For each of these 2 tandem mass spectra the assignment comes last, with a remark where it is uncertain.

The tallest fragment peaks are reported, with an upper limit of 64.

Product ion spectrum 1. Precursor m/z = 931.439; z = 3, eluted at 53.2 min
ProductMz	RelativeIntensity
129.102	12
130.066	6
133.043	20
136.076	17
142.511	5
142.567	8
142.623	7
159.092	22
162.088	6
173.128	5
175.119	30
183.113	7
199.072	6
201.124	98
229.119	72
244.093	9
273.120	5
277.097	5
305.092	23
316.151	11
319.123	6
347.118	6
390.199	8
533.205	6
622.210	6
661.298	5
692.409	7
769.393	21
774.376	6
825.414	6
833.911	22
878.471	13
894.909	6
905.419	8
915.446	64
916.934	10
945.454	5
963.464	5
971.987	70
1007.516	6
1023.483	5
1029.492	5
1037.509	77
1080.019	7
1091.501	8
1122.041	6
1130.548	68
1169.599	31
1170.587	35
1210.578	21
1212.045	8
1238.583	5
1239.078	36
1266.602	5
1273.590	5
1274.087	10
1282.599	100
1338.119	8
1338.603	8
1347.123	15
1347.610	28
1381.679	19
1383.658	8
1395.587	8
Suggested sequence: VESGC[Carbamidomethyl]WMLYERPNYQ[Deamidated]GQ[Deamidated]QYLLR
P(correct): 0.80
Alternative assignments: VESGC[Carbamidomethyl]WMLYERPN[Deamidated]YQGQ[Deamidated]QYLLR, probability 0.10
Fragment annotation for the first candidate: 1282.60 y20(2+); 201.12 a2; 1037.51 y16(2+); 229.12 b2; 971.99 y15(2+); 1130.55 y17(2+); 915.45 y14(2+); 1239.08 y19(2+); 1170.59 y9; 175.12 y1; 305.09 internal-SGC[Carbamidomethyl]; 833.91 y13(2+); 159.09 imm. W; 769.39 y12(2+); 133.04 imm. C(cam); 1381.68 y11; 136.08 imm. Y; 1347.12 y21(2+); 878.47 y7; 316.15 b3; 1274.09 y20-NH3(2+); 1338.60 y21-NH3(2+); 1338.12 y21-H2O(2+); 692.41 y5; 347.12 internal-C[Carbamidomethyl]W; 1007.52 y8; 533.21 b5; 319.12 internal-C[Carbamidomethyl]W-CO; 1122.04 y17-NH3(2+); 1273.59 y20-H2O(2+)

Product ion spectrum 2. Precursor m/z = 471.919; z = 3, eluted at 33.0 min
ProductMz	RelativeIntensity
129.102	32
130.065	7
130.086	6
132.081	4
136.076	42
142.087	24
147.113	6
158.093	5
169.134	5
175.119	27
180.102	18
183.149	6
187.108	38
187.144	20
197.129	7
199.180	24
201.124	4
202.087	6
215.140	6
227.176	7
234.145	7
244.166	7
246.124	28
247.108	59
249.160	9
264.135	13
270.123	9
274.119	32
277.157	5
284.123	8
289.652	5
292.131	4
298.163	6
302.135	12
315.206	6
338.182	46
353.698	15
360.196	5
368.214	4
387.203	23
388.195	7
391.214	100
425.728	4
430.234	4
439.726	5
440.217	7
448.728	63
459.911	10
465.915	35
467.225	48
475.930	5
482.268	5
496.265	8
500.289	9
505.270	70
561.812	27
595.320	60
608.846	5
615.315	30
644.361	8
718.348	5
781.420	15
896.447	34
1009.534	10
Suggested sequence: QYLLDK[Carboxymethyl]KEYR
P(correct): 0.75
Alternative assignments: none close
Fragment annotation: 391.21 y5(2+); 505.27 y7(2+); 448.73 y6(2+); 595.32 y4; 467.23 y3; 338.18 y2; 136.08 imm. Y; 465.92 parent-H2O(3+); 896.45 y6; 274.12 b2-H2O; 615.32 b5-H2O; 175.12 y1; 561.81 y8(2+); 199.18 internal-LL-CO; 387.20 b3-H2O; 781.42 y5; 264.14 a2; 302.14 internal-DK[Carboxymethyl]; 1009.53 y7; 500.29 b4-H2O; 249.16 internal-YL-CO; 496.27 y7-H2O(2+); 440.22 y6-NH3(2+); 227.18 internal-LL; 298.16 y4(2+); 439.73 y6-H2O(2+); 158.09 y1-NH3; 289.65 y4-NH3(2+); 277.16 internal-YL; 292.13 b2

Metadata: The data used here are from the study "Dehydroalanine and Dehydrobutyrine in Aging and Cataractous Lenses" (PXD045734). Species: Homo sapiens. Lens regions homogenized and split into water-soluble, urea-soluble and urea-insoluble fractions; reduced, alkylated, trypsin-digested, STAGE-tip cleaned; nanoLC C18 90-min gradient, Q Exactive Plus, data-dependent HCD MS/MS. Digestion was done with trypsin. Frag. method: HCD.